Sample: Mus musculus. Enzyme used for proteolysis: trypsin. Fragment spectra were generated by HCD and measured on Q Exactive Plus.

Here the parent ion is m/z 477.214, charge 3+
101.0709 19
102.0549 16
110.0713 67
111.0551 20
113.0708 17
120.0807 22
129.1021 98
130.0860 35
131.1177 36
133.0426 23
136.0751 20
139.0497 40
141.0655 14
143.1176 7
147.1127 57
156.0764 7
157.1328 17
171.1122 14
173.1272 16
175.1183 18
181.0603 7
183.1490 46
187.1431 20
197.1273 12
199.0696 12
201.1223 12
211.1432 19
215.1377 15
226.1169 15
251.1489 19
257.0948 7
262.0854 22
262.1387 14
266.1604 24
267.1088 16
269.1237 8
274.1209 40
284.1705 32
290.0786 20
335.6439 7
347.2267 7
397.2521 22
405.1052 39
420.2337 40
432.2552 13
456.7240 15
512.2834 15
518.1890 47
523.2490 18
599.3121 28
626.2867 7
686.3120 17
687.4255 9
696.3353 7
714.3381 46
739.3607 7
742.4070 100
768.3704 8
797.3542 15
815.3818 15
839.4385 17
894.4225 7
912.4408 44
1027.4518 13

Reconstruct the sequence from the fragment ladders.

The neutral mass is 1428.620 Da for the 3+ precursor at m/z 477.214.

Stepping through the y ions from the C-terminus, beginning from water plus a proton (19.018):
y1 147.1127: +128.0949 = K
y2 284.1705: +137.0578 = H
y3 397.2521: +113.0816 = L/I
y4 512.2834: +115.0313 = D
y5 599.3121: +87.0287 = S
y6 714.3381: +115.0260 = D
y7 815.3818: +101.0437 = T
y8 912.4408: +97.0590 = P
y9 1027.4518: +115.0110 = D
MH+ minus the last y ion: 402.18 = a gap, left open

Beginning at a proton (1.007), read the b ions from the N-terminus:
b2 274.1209: +273.1136 = possibly C(+57.02) + L/I, or S + W (order not shown)
b4 518.1890: +244.0681 = possibly D + E (order not shown)

Across the two ladders, b 274.1209 to the complement of y 1027.4518: 129.06 = E

Sequence with mass gaps: [gap 273.1136]EDPTDSDLHK. L = Leu or Ile.

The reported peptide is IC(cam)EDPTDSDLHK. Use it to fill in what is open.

IC(cam) accounts for the 273.1136 gap (calc. 273.115).
Its calculated mass is 1428.619 Da, and the precursor gives 1428.620.

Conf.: 0.99
Peaks accounted for: y1-H2O 129.1021 | Imm-H 110.0713 | y1 147.1127 | b4 518.1890 | y6 714.3381 | y8 912.4408 | b2 274.1209 | internal C(cam)ED 405.1052 | y1-NH3 130.0860 | y2 284.1705 | y5 599.3121 | y2-H2O 266.1604 | Imm-C(cam) 133.0426 | y3 397.2521 | Imm-E 102.0549 | y7 815.3818 | y8²⁺ 456.7240 | y4 512.2834 | y9 1027.4518 | y8-H2O 894.4225 | y6-H2O 696.3353